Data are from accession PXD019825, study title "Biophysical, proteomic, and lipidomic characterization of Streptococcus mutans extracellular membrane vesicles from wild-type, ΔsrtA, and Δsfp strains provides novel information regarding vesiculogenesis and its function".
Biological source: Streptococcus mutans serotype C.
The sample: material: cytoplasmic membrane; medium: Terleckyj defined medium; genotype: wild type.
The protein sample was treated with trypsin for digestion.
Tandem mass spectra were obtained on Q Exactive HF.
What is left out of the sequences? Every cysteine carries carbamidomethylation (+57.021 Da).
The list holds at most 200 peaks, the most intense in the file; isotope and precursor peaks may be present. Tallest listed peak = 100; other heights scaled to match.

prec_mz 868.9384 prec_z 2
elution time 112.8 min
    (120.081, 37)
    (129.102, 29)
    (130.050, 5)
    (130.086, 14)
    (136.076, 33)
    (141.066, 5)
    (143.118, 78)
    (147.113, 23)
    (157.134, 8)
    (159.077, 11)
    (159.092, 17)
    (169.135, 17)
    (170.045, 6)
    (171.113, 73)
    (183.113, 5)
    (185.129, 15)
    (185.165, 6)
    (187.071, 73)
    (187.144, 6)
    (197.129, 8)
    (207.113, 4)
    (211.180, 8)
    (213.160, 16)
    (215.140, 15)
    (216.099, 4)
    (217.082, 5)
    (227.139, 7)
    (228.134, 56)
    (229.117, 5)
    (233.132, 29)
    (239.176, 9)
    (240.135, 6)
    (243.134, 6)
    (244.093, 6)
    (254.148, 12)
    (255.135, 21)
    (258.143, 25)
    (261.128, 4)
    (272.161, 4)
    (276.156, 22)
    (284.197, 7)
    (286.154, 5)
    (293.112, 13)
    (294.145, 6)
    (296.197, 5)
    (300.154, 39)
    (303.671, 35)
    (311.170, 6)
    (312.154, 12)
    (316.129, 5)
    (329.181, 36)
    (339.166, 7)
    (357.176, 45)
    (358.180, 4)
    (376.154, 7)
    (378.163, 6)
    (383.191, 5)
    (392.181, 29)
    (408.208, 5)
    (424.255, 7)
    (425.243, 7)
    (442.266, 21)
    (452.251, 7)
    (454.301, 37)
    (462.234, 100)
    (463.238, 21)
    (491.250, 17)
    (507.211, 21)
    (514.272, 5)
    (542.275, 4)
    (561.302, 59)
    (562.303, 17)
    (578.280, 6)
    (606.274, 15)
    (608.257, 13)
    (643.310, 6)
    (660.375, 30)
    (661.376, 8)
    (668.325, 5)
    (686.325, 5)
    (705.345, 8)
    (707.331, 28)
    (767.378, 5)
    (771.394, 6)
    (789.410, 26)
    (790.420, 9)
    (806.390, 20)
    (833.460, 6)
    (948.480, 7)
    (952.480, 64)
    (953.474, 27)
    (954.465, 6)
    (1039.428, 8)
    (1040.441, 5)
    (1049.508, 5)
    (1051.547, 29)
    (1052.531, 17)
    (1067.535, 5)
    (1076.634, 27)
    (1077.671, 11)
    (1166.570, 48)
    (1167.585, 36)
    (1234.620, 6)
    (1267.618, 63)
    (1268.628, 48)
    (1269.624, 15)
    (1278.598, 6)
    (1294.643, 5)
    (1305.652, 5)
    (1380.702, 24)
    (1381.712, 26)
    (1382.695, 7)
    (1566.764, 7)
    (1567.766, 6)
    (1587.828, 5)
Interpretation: GLGELTDVYEVVWEK
Reliability: high, 99%
Lower-ranked matches: -
Molecular formula: C80H121N17O26 | Calculated mass: 1735.8669 Da | Precursor error: -2.7 ppm | Backbone bonds with an ion: 13 of 14 | Protein match: Phosphoribosylaminoimidazole-succinocarboxamide synthase (purC, Q8DWL6) | Position in protein: 216-230 | Observed mass: 1735.862 Da | Stretches of unproven order: G1-L2
Assignments:
- y1-H2O, 129.102
- y1-NH3, 130.086
- immonium Y, 136.076
- a2, 143.118
- y1, 147.113
- internal GE-CO, 159.077
- immonium W, 159.092
- b2, 171.113
- internal GE, 187.071
- internal LT-CO, 187.144
- internal LT-H2O, 197.129
- internal LT, 215.140
- internal TD, 217.082
- b3, 228.134
- internal EV, 229.117
- internal EL, 243.134
- y2-H2O, 258.143
- y2, 276.156
- internal VW, 286.154
- internal YE, 293.112
- internal LGE, 300.154
- internal WE, 316.129
- a4, 329.181
- b4-H2O, 339.166
- b4, 357.176
- b4 isotope, 358.180
- internal DVY, 378.163
- internal VYE, 392.181
- b5-H2O, 452.251
- y3, 462.234
- y3 isotope, 463.238
- internal VYEV, 491.250
- internal DVYE, 507.211
- y4, 561.302
- y4 isotope, 562.303
- y5, 660.375
- y5 isotope, 661.376
- b7-H2O, 668.325
- y6-H2O, 771.394
- y6, 789.410
- y6 isotope, 790.420
- y7, 952.480
- y8, 1051.547
- y9, 1166.570
- y10, 1267.618
- y10 isotope, 1268.628
- y10 2nd isotope, 1269.624
- y11, 1380.702
- y11 isotope, 1381.712
- y13, 1566.764
- y13 isotope, 1567.766